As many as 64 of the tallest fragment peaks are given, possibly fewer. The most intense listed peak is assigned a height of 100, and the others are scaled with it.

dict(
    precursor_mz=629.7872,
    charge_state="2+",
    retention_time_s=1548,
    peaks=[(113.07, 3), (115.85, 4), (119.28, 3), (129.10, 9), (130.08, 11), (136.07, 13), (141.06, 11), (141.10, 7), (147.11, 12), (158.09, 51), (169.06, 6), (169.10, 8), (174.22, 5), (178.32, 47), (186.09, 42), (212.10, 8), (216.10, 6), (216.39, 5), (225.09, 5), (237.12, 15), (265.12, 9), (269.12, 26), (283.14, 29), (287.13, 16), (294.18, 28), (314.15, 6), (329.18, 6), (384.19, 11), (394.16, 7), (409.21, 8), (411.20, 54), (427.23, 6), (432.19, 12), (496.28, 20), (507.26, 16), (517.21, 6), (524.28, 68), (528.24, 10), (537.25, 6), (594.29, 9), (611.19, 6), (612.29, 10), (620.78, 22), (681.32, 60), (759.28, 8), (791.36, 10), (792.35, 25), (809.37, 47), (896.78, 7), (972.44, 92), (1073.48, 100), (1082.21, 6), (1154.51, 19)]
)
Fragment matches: 147.11 [y1], 294.18 [y2], 409.21 [y3], 594.29 [y5], 681.32 [y6], 809.37 [y7], 972.44 [y8], 1073.48 [y9], 537.25 [y9++], 186.09 [b2], 287.13 [b3], 129.10 [y1-H2O], 130.08 [y1-NH3], 791.36 [y7-H2O], 792.35 [y7-NH3], 528.24 [y9-H2O++], 169.06 [b2-NH3], 269.12 [b3-H2O], 432.19 [b4-H2O], 158.09 [a2], 620.78 [precursor-H2O++], 216.10 [internal QS], 237.12 [internal TY-CO], 265.12 [internal TY], 136.07 [immonium Y]
Best hit: NATYQSNADFK
Match confidence: 99%
Mods: none
Elemental formula: C54H79N15O20
Theoretical neutral mass: 1257.5626 Da
Mass error: -2.2 ppm
Bond coverage: 8 of 10
Neutral mass: 1257.560 Da
Order not fixed by the main ion series: N1-A2, N7-A8

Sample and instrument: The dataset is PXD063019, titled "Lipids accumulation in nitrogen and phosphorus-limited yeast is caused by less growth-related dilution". The study's record names Yarrowia lipolytica and Rhodotorula toruloides. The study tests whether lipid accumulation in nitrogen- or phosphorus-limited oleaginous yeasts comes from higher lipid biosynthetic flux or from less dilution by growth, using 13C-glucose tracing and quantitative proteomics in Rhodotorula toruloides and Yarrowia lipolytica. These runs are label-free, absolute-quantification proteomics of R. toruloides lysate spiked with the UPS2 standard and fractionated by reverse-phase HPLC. Experimental condition: strain: IFO0880; material: cells; method: label-free data-dependent acquisition, Orbitrap Fusion Lumos. Proteins were cut into peptides with trypsin. The experiment used HCD for fragmentation.